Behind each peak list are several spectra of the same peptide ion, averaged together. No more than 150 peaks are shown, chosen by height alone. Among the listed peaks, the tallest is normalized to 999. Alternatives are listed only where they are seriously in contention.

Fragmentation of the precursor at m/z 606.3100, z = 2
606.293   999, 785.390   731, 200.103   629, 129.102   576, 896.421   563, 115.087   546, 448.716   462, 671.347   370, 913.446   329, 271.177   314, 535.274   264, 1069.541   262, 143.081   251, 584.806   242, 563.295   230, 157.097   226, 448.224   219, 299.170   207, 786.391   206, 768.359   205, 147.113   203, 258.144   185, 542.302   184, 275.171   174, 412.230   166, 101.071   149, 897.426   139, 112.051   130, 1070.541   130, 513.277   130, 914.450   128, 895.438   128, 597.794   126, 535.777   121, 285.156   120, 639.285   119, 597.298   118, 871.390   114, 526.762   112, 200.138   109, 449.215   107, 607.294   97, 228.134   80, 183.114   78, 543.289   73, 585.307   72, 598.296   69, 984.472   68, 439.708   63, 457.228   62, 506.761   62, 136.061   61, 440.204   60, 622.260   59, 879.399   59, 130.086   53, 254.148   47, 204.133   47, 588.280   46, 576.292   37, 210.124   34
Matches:
1. (carb)-VGVQNGTTHQK: 99%
Theoretical neutral mass: 1210.6054 Da
Matched intensity: 76%
Backbone bonds with an ion: 9 of 10
From protein: Putative ABC transporter arginine-binding protein 2 (artI, P30859)
Residues: 129-139
Species: Escherichia coli
Order taken from the database: G6-T7
Peaks accounted for:
mz,ion
101.071,immonium Q
115.087,a1
129.102,y1-H2O
130.086,y1-NH3
143.081,b1
147.113,y1
157.097,internal-GV
200.103,b2
200.138,internal-VQ-CO
228.134,internal-VQ
258.144,y2-NH3
271.177,a3
275.171,y2
285.156,internal-GVQ
299.170,b3
412.230,y3
448.224,y8-H2O^2+
448.716,y8-NH3^2+
449.215,y8-NH3^2+ isotope
457.228,y8^2+
506.761,y9^2+
513.277,y4
526.762,y10-NH3^2+
535.274,y10^2+
535.777,y10^2+ isotope
597.298,precursor-H2O^2+
597.794,precursor-NH3^2+
598.296,precursor-NH3^2+ isotope
671.347,y6
768.359,y7-NH3
785.390,y7
786.391,y7 isotope
895.438,y8-H2O
896.421,y8-NH3
897.426,y8-NH3 isotope
913.446,y8
914.450,y8 isotope
1069.541,y10
1070.541,y10 isotope

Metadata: The sample derives from Escherichia coli. Fragmented by HCD.